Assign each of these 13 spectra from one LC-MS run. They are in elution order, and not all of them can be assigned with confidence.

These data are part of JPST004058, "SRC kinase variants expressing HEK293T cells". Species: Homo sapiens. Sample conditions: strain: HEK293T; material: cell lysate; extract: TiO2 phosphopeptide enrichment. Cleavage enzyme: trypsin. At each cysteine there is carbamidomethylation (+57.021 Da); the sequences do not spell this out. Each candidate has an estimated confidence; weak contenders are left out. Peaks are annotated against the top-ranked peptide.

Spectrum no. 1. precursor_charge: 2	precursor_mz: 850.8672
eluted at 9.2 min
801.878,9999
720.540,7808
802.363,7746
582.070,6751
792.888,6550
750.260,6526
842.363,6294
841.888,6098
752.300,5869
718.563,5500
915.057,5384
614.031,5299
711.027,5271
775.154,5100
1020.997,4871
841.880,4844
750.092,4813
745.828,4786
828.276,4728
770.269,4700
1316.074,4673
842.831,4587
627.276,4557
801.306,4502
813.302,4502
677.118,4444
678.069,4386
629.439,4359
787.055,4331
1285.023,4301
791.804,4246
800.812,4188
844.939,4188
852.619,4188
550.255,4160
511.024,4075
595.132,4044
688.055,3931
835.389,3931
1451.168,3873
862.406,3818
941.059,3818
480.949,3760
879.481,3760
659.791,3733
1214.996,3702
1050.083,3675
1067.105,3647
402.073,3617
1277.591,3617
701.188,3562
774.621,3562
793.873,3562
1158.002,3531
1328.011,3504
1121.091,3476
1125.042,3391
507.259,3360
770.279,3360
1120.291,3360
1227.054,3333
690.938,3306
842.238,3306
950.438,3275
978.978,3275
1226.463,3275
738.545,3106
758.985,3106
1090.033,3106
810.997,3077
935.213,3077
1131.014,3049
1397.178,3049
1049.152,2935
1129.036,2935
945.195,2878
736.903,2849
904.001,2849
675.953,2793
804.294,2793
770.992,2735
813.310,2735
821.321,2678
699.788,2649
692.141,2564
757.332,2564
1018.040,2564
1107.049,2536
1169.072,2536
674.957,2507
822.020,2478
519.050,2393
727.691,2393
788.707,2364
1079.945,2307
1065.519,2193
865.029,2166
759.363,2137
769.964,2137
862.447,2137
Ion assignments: {"y_6": 550.255, "y_9 +PQS": 862.406, "b_6": 752.300, "b_7-H2O": 821.321, "precursor-H3PO4++": 801.878, "precursor-NH3++": 842.363}
What it could be:
1. TRS(ph)PTESPQSSGSGSR, probability 0.40
2. T(ph)RSPTESPQSSGSGSR, probability 0.10
3. TRSPTES(ph)PQSSGSGSR, probability 0.05
4. TRSPT(ph)ESPQSSGSGSR, probability 0.05
Localization is not certain.

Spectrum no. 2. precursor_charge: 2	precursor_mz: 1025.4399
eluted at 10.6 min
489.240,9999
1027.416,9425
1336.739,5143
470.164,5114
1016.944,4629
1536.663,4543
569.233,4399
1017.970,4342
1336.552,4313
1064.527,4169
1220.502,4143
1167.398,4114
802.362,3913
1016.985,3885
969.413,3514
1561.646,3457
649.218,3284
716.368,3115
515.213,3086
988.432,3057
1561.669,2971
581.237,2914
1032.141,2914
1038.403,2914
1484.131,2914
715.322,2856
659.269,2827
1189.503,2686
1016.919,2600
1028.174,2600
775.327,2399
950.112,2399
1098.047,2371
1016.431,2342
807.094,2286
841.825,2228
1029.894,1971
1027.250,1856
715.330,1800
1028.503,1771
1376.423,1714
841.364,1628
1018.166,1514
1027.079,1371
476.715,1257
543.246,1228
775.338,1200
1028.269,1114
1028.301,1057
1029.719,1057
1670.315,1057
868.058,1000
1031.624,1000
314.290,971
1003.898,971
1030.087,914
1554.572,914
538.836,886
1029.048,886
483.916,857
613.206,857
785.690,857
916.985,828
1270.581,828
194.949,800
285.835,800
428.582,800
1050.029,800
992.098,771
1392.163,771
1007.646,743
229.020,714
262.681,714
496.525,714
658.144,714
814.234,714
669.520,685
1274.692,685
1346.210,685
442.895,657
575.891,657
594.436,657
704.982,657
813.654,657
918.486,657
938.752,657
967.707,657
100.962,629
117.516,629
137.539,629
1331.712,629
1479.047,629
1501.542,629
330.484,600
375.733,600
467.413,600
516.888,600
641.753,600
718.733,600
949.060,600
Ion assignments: {"y_5": 489.240, "y_8 +GNN(deam)": 775.338, "b_6": 515.213, "b_8 +TV": 715.330, "b_9 +S": 802.362, "b_17": 1561.646, "precursor-H2O++": 1016.431}
What it could be:
1. GPSGTDTVSGQSNSGNN(deam)GNNGK, probability 0.35

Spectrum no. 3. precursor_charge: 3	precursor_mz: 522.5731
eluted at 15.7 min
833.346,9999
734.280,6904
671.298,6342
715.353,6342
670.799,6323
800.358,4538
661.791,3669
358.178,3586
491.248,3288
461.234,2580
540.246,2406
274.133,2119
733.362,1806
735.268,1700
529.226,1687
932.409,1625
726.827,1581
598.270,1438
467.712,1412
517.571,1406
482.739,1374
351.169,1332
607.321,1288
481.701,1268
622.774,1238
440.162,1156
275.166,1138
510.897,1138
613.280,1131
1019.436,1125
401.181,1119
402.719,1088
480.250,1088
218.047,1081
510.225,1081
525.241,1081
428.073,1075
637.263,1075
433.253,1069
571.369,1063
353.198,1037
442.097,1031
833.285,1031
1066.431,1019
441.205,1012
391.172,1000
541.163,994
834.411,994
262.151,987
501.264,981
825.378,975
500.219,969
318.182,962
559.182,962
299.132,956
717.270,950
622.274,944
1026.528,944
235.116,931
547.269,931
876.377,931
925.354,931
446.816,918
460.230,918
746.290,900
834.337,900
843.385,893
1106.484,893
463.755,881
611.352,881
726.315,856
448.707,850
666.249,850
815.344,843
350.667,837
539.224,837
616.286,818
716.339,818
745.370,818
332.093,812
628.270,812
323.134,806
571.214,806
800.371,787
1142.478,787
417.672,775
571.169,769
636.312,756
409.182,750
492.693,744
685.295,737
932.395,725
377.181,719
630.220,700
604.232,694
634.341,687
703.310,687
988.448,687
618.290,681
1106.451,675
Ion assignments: {"y_3 +AGK": 275.166, "y_5 +SE": 491.248, "y_6 +Y(ph)": 734.280, "y_7 +V": 833.346, "y_8 +V": 932.409, "y_9 +S": 1019.436, "y_9++": 510.225, "y_10 +S": 1106.484, "y_11++ +H": 622.274, "y_12++ +P": 670.799, "b_4": 460.230, "b_5 +S": 547.269, "b_5++": 274.133, "b_7 +SV": 733.362, "y_7-H2O": 815.344, "y_12-H2O++": 661.791, "y_13-NH3++": 726.315, "b_6-H2O": 616.286, "b_7-H2O": 715.353, "b_7-NH3": 716.339, "b_7-H2O++": 358.178, "b_9-H2O++": 529.226, "b_11-H2O++": 637.263, "internal-PHSS": 409.182, "internal-VY(ph)SE": 559.182, "internal-PHSSVV": 607.321, "y_11++ isotope": 622.774, "y_12++ isotope": 671.298}
What it could be:
1. PQPHSSVVY(ph)SEAGK, probability 0.99
Precursor error: +3.3 ppm

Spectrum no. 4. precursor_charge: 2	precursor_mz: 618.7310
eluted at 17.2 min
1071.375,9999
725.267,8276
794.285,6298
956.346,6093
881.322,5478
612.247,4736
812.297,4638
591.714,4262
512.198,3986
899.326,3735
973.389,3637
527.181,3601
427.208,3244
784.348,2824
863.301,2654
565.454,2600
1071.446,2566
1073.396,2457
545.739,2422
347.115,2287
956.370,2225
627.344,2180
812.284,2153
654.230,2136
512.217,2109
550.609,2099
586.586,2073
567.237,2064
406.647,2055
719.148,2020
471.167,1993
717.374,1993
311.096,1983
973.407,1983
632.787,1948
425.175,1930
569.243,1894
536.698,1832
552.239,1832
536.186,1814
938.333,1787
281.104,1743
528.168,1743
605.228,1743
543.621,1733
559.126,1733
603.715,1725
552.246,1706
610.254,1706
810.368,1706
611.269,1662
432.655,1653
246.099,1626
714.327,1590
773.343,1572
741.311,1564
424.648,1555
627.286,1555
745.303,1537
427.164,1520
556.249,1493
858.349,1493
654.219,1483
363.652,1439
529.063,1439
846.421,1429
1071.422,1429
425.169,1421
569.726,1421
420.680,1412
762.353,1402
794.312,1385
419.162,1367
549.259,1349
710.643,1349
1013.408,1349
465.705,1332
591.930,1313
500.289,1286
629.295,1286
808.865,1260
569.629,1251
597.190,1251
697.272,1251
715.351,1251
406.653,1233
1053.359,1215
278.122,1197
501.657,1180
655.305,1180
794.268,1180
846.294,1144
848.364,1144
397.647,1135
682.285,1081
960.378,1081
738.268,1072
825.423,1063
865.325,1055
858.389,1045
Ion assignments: {"y_4": 425.169, "y_5 +S": 512.198, "b_5": 654.219, "b_6 +A": 725.267, "b_7 +S": 812.297, "b_7++": 406.647, "b_8 +S": 899.326, "b_9 +G": 956.346, "b_10 +D": 1071.375, "b_10++": 536.186, "b_4-H3PO4": 427.208, "b_5-H3PO4": 556.249, "b_6-H3PO4": 627.286, "b_7-H3PO4": 714.327, "b_7-H2O": 794.285, "b_7-H2O++": 397.647, "b_8-H2O": 881.322, "b_9-H2O": 938.333, "b_10-H3PO4": 973.389, "b_10-H2O": 1053.359, "b_10-H2O++": 527.181}
What it could be:
1. RNS(ph)SEASSGDF, probability 0.50
2. RNSS(ph)EASSGDF, probability 0.50
Localization is not certain.

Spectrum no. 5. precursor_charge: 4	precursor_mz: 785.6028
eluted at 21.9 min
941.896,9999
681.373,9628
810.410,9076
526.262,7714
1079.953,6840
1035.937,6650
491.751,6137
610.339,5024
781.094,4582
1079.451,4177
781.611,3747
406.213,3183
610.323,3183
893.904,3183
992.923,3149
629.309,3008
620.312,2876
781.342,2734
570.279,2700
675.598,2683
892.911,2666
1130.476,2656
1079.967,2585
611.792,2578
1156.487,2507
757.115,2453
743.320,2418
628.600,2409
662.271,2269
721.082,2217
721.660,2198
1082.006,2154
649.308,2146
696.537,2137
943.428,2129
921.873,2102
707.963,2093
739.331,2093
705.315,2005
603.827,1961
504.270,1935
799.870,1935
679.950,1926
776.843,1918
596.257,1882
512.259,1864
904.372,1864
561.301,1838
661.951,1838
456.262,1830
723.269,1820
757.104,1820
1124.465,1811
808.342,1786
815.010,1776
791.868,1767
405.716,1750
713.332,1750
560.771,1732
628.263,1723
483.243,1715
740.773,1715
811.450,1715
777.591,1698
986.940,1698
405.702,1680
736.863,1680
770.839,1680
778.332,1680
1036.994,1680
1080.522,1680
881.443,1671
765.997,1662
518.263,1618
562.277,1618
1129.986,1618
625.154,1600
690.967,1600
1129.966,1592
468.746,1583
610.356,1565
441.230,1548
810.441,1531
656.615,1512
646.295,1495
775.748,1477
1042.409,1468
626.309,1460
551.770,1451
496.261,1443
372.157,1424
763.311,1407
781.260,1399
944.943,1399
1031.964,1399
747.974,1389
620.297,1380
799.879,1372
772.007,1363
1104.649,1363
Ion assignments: {"y_5": 626.309, "y_17++": 941.896, "y_17+++": 628.263, "y_18+++ +T": 661.951, "y_19++ +S": 1035.937, "y_19+++": 690.967, "y_20++ +S": 1079.451, "y_21++ +T": 1129.966, "b_4": 456.262, "b_6 +PG": 610.323, "b_7 +A": 681.373, "b_8 +E": 810.410, "b_8++": 405.702, "b_9 +A": 881.443, "b_9++": 441.230, "b_10++ +T": 491.751, "b_13++ +SST": 629.309, "y_15-H3PO4++": 799.870, "y_16-H2O++": 904.372, "y_17-H3PO4++": 892.911, "y_18-H3PO4++": 943.428, "y_19-H3PO4++": 986.940, "y_22-H2O++": 1156.487, "b_10-NH3++": 483.243, "b_11-H2O++": 526.262, "b_12-NH3++": 570.279, "b_13-H2O++": 620.297, "b_14-NH3++": 649.308, "b_15-H2O++": 713.332, "b_16-NH3++": 778.332, "precursor-H2O++++": 781.094, "precursor-NH3++++": 781.342, "internal-PAVPM": 496.261, "y_17+++ isotope": 628.600, "y_20++ isotope": 1079.953, "y_21++ isotope": 1130.476}
What it could be:
1. RVAEPGAEATSSTGEESGS(ph)EHPPAVPMHNK, probability 0.50
2. RVAEPGAEATSSTGEES(ph)GSEHPPAVPMHNK, probability 0.40
Localization is not certain.

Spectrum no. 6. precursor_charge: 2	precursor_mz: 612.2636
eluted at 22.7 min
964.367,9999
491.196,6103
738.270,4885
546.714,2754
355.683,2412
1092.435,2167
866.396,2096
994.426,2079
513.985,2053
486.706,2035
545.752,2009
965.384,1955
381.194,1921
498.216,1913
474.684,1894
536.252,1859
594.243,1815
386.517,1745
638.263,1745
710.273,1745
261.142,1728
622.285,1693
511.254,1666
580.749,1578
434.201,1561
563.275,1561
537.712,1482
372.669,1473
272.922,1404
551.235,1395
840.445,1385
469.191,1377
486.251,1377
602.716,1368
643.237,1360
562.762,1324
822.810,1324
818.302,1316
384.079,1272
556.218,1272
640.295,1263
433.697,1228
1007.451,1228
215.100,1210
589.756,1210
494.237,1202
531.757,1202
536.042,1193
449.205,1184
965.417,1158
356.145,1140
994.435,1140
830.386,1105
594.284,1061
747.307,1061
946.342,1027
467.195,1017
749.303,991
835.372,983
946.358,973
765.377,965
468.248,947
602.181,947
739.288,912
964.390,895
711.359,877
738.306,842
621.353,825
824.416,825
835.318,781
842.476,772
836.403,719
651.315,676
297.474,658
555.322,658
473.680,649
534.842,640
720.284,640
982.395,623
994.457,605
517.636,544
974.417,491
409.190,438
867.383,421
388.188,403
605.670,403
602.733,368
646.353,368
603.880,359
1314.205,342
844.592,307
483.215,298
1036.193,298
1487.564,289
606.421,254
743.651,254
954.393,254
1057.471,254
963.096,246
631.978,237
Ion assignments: {"y_4": 486.251, "y_7 +PKE": 840.445, "y_8 +S(ph)": 1007.451, "b_3 +SES(ph)": 384.079, "b_6 +PKE": 738.270, "b_7 +P": 835.318, "b_8 +E": 964.367, "b_9 +Q": 1092.435, "b_9++": 546.714, "y_4-H2O": 468.248, "b_5-H3PO4": 511.254, "b_6-H3PO4": 640.295, "b_7-NH3": 818.302, "b_8-H3PO4": 866.396, "b_8-H2O": 946.358, "b_8-H3PO4++": 433.697, "b_8-H2O++": 473.680, "b_9-H3PO4": 994.457, "b_9-H2O++": 537.712, "a_6": 710.273, "precursor-H3PO4++": 563.275, "internal-EPE": 356.145}
What it could be:
1. SES(ph)PKEPEQL, probability 0.85
2. S(ph)ESPKEPEQL, probability 0.15
Localization is not certain.
Precursor error: +0.6 ppm | Cleavage: one end was not made by the enzyme

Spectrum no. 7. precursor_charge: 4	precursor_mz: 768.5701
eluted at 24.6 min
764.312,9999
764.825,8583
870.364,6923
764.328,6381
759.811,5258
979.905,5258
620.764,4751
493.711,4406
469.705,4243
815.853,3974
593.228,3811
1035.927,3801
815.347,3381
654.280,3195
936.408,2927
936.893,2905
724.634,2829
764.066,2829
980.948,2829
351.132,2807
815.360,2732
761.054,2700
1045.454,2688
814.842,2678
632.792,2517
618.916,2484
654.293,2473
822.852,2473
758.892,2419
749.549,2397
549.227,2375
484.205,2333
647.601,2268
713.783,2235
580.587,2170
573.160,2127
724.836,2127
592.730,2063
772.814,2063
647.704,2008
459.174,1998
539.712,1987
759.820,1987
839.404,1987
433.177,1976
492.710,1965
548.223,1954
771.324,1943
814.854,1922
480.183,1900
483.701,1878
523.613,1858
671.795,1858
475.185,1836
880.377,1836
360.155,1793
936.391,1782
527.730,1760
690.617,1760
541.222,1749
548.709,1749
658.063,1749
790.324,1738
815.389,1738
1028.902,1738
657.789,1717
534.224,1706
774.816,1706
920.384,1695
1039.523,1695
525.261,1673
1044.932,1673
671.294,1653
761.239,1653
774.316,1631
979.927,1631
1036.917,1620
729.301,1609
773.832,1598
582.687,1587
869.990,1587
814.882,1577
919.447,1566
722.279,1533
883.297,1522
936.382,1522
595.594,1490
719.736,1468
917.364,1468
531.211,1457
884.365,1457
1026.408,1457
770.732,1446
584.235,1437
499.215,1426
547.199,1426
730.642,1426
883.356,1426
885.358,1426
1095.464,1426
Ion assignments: {"y_9++": 527.730, "y_11++ +DA": 620.764, "y_12++ +T": 671.294, "y_14++ +AD": 764.328, "y_15++ +T": 814.854, "y_17++ +DQ": 936.391, "y_18++ +S": 979.905, "b_5": 654.293, "b_7 +DN": 883.356, "y_16-NH3++": 870.364, "y_19-NH3++": 1035.927, "precursor-H2O++++": 764.066, "precursor-NH3++++": 764.312, "y_12++ isotope": 671.795, "y_14++ isotope": 764.825, "y_15++ isotope": 815.360, "b_7 isotope": 884.365, "y_17++ isotope": 936.893}
What it could be:
1. PY(ph)SLLDNTESDQTADTDASESHHSTNR, probability 0.70
2. PYS(ph)LLDNTESDQTADTDASESHHSTNR, probability 0.10
Localization is not certain.

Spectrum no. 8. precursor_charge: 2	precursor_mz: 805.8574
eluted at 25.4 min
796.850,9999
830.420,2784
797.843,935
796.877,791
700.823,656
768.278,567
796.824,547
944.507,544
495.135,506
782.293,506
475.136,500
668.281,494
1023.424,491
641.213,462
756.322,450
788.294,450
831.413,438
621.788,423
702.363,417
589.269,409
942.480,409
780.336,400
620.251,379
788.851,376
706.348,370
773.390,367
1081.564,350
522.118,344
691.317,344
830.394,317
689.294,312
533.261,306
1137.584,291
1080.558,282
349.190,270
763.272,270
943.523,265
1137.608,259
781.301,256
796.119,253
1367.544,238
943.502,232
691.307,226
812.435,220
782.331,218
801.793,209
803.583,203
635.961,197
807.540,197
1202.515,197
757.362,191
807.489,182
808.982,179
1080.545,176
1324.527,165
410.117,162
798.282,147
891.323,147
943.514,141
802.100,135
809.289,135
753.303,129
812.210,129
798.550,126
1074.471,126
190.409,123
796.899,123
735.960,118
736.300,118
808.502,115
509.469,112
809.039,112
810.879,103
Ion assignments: {"y_6": 589.269, "y_7 +L": 702.363, "y_8 +A": 773.390, "y_9 +G": 830.420, "y_10 +L": 943.502, "y_11 +H": 1080.558, "y_12 +G": 1137.584, "b_6": 781.301, "b_11++": 620.251, "b_13 +AG": 1367.544, "b_6-H2O": 763.272, "b_8-H2O": 891.323, "precursor-H2O++": 796.850, "y_11 isotope": 1081.564}
What it could be:
1. ETY(ph)GHLGALGCAGPK, probability 0.98
Precursor error: +2.6 ppm

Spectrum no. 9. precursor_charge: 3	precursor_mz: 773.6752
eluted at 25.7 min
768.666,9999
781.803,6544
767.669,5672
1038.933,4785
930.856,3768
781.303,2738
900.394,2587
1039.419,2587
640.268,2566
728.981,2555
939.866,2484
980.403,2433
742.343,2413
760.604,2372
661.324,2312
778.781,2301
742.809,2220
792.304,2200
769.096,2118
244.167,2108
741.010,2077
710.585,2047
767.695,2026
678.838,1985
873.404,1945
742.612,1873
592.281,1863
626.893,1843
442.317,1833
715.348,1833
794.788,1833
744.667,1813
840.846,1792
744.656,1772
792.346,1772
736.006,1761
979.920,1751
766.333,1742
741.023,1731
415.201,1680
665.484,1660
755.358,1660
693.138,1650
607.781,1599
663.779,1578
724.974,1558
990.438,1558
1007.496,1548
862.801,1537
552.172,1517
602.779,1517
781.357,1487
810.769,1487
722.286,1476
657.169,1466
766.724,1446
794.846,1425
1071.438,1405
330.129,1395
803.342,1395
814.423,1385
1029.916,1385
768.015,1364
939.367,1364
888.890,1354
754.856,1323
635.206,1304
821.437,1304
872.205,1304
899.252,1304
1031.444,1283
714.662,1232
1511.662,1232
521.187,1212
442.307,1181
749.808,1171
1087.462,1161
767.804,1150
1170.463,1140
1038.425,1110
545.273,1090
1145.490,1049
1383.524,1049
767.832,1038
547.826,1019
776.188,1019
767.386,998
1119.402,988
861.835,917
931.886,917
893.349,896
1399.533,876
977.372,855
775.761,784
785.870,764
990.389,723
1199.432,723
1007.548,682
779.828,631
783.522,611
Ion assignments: no ion series assigned
What it could be: unassigned

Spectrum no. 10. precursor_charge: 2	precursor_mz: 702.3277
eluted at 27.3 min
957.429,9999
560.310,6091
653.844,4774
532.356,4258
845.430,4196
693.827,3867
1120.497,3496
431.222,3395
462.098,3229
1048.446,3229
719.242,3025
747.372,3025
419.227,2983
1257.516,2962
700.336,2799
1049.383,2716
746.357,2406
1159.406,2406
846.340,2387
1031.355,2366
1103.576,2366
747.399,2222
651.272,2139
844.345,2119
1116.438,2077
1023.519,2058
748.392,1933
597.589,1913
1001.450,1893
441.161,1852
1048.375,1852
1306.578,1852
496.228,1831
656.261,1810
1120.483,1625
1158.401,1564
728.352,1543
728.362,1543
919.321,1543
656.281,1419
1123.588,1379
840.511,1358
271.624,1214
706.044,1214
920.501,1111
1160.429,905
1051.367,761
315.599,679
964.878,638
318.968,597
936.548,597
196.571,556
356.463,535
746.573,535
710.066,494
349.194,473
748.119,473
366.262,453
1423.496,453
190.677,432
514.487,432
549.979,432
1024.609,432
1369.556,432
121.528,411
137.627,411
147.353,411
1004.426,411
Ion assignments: {"y_6": 656.261, "y_8 +ST": 844.345, "y_9 +L": 957.429, "y_10 +Y": 1120.497, "y_12 +SV": 1306.578, "b_5": 560.310, "b_7 +ST": 748.392, "b_8 +P": 845.430, "b_12": 1257.516, "y_8-H3PO4": 746.357}
What it could be:
1. PSVYLSTPSSAS(ph)K, probability 0.80
2. PSVYLSTPSS(ph)ASK, probability 0.05
3. PSVYLSTPS(ph)SASK, probability 0.05
Localization is not certain.

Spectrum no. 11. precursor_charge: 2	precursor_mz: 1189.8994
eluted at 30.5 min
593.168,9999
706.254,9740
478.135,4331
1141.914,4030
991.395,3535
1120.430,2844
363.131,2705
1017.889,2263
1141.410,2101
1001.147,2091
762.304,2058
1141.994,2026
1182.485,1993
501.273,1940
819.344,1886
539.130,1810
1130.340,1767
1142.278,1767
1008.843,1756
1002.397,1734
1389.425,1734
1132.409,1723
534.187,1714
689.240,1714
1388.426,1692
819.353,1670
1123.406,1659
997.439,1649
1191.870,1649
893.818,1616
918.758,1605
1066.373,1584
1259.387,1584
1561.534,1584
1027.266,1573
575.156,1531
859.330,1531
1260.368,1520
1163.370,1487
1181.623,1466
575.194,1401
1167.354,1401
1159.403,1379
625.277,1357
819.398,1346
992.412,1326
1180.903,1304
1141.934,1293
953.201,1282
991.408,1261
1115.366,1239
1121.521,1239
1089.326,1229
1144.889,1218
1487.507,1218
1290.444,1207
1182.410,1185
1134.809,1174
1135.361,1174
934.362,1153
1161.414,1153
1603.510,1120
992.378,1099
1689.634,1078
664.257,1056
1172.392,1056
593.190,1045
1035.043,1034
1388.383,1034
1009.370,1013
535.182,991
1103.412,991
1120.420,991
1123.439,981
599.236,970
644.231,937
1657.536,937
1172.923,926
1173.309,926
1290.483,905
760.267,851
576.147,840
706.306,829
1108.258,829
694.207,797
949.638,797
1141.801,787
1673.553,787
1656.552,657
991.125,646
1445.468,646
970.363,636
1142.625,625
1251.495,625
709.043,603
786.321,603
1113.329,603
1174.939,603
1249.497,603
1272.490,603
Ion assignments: {"y_4": 478.135, "y_5 +D": 593.168, "y_6 +L": 706.254, "y_7 +L": 819.344, "y_8 +D": 934.362, "y_9 +G": 991.395, "y_10 +E": 1120.430, "y_13 +S(ph)AE": 1487.507, "b_5": 534.187, "b_11": 1130.340, "b_12 +E": 1259.387, "b_13 +E": 1388.426, "b_14 +G": 1445.468, "b_16 +DL": 1673.553, "y_5-H2O": 575.156, "y_5-NH3": 576.147, "y_6-NH3": 689.240, "y_10-NH3": 1103.412, "b_7-H2O": 644.231, "b_12-H3PO4": 1161.414, "b_13-H3PO4": 1290.444, "precursor-H2O++": 1180.903, "b_13 isotope": 1389.425}
What it could be:
1. MESEGGADDS(ph)AEEGDLLDDDDN, probability 0.85
Precursor error: -2.5 ppm | Cleavage: one end was not made by the enzyme

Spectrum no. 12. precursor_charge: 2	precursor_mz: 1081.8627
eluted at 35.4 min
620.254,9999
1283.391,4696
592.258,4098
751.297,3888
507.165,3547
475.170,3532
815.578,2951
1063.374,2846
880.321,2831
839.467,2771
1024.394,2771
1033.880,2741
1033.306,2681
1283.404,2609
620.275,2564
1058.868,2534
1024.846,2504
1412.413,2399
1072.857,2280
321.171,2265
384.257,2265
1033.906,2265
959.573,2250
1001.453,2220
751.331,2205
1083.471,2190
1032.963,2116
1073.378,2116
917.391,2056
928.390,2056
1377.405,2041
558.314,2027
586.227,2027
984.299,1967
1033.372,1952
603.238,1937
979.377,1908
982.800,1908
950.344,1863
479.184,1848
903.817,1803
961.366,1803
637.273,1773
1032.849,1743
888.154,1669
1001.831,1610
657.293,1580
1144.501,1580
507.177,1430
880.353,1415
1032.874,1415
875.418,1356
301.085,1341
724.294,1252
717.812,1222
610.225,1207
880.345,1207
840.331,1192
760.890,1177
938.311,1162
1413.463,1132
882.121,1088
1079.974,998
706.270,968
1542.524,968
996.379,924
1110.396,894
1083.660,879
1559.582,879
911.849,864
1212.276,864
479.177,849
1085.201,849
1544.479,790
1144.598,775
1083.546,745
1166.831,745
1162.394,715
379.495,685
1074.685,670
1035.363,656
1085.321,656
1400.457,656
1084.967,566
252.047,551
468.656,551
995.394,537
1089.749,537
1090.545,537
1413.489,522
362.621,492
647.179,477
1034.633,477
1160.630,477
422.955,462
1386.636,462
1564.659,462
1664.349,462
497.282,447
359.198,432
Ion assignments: {"y_3 +SSK": 321.171, "y_8": 938.311, "y_11 +DDD": 1283.391, "y_12 +E": 1412.413, "b_4": 507.177, "b_5 +L": 620.254, "b_6 +M": 751.297, "b_7 +E": 880.345, "b_9 +DD": 1110.396, "b_13": 1542.524, "a_4": 479.177, "a_5": 592.258, "precursor-H3PO4++": 1032.874, "precursor-H2O++": 1072.857, "precursor-H3PO4++ isotope": 1033.372, "precursor-H3PO4++ 2nd isotope": 1033.880}
What it could be:
1. DEDFLMEDDDDSDY(ph)GSSK, probability 0.15
2. DEDFLMEDDDDSDYGSS(ph)K, probability 0.10
3. DEDFLMEDDDDSDYGS(ph)SK, probability 0.05
4. DEDFLMEDDDDS(ph)DYGSSK, probability 0.05
Localization is not certain.

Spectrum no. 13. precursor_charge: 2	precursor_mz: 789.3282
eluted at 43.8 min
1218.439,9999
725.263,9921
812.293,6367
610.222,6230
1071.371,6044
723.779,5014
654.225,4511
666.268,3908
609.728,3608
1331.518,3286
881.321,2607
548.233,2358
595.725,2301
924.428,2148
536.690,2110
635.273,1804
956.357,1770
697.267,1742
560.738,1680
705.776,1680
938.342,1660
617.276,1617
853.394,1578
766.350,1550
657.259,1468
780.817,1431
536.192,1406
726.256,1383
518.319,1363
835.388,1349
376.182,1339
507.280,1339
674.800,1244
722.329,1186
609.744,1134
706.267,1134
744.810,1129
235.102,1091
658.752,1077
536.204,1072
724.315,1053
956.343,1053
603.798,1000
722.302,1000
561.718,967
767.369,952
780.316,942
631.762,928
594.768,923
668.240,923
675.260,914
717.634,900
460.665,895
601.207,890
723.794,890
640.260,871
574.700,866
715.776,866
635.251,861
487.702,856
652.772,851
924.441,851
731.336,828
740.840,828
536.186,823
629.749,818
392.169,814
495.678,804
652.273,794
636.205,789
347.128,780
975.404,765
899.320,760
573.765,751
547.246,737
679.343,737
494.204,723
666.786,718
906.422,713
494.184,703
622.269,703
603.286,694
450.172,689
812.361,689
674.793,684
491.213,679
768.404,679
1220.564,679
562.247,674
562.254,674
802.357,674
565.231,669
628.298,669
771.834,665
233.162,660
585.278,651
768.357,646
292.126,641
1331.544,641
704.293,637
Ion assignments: {"y_4": 507.280, "y_7 +SGD": 766.350, "y_8 +S": 853.394, "y_9 +A": 924.428, "b_5": 654.225, "b_6 +A": 725.263, "b_7 +S": 812.293, "b_8 +S": 899.320, "b_8++": 450.172, "b_9 +G": 956.343, "b_10 +D": 1071.371, "b_10++": 536.192, "b_11 +F": 1218.439, "b_11++": 609.728, "b_12 +L": 1331.518, "b_12++": 666.268, "b_13++ +D": 723.779, "y_8-H2O": 835.388, "y_9-H2O": 906.422, "b_5-H2O": 636.205, "b_8-H2O": 881.321, "b_9-H2O": 938.342, "b_11-H3PO4++": 560.738, "b_11-NH3++": 601.207, "b_12-H3PO4++": 617.276, "b_12-H2O++": 657.259, "b_13-H3PO4++": 674.793, "a_6": 697.267, "precursor-H2O++": 780.316, "precursor-NH3++": 780.817, "internal-DFLD": 491.213}
What it could be:
1. RNS(ph)SEASSGDFLDL, probability 0.55
2. RNSS(ph)EASSGDFLDL, probability 0.40
Localization is not certain.